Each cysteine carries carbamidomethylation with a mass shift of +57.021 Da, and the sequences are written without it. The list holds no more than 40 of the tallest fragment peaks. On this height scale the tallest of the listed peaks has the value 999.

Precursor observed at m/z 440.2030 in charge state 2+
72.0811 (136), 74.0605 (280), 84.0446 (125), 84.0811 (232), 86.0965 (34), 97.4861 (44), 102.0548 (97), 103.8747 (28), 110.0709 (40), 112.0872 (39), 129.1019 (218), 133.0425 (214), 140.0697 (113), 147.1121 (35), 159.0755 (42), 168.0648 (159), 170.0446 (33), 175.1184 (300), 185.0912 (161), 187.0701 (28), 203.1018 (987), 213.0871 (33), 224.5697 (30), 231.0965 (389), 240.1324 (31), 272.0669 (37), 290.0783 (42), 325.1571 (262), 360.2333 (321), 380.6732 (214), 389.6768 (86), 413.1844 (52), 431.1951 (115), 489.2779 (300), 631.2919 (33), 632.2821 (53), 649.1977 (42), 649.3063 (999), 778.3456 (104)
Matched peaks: {"74.0605": "a1", "84.0446": "imm(E-H2O)", "84.0811": "imm(K-NH3)", "102.0548": "imm(E)", "112.0872": "imm(R-NH3)", "133.0425": "imm(C(cam))", "159.0755": "int(EG-CO)", "175.1184": "y1", "187.0701": "int(EG)", "203.1018": "a2", "213.0871": "b2-H2O", "231.0965": "b2", "272.0669": "int(EC-H2O)", "290.0783": "int(EC)", "325.1571": "y5^2", "360.2333": "y3", "380.6732": "y6-H2O^2", "389.6768": "y6^2", "431.1951": "p-H2O^2", "489.2779": "y4", "631.2919": "y5-H2O", "632.2821": "y5-NH3", "649.3063": "y5", "778.3456": "y6"}
Candidates:
#1 TECEGKR	99%
Mods: only the fixed ones | Molecular formula: C33H58N12O14S | Calculated monoisotopic mass: 878.3916 Da | Matched intensity: 82% | Neutral mass: 878.391 Da | Order taken from the database: G5-K6

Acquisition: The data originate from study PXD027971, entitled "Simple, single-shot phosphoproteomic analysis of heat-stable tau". The study's record names Macaca mulatta and Rattus norvegicus. Sample conditions: material: dorsolateral prefrontal cortex; time: 25.3 years of age; age group: aged; extract: heat-stable fraction, total lysate (unenriched). Protease: trypsin. Instrument for these spectra: Q Exactive.